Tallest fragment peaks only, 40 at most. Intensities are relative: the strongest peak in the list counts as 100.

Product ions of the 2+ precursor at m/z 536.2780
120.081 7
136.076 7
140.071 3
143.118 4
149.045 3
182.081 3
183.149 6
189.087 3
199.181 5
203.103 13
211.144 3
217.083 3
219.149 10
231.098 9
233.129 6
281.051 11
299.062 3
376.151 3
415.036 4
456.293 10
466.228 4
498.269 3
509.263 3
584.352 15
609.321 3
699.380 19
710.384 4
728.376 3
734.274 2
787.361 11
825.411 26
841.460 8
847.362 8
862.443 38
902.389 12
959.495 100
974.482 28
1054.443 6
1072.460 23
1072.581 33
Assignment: TELMVHQTI (90%)
PTMs: none
Elemental formula: C46H78N12O15S
Theoretical neutral mass: 1070.5430 Da
Share of listed intensity explained: 8%
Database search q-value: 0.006
Observed mass: 1070.541 Da
Assignments: a2 = 203.10, b2 = 231.10, y4 = 498.27, y6 = 728.38, y7 = 841.46

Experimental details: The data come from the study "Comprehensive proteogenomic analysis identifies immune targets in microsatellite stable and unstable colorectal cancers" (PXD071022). The analysed material came from Homo sapiens. Sample conditions: material: primary tumor tissue (large intestine); clinical group: mucinous adenocarcinoma; extract: HLA class I peptides (W6/32 immunoprecipitation). The peptides were measured without protease digestion. The measurements were made on Orbitrap Ascend.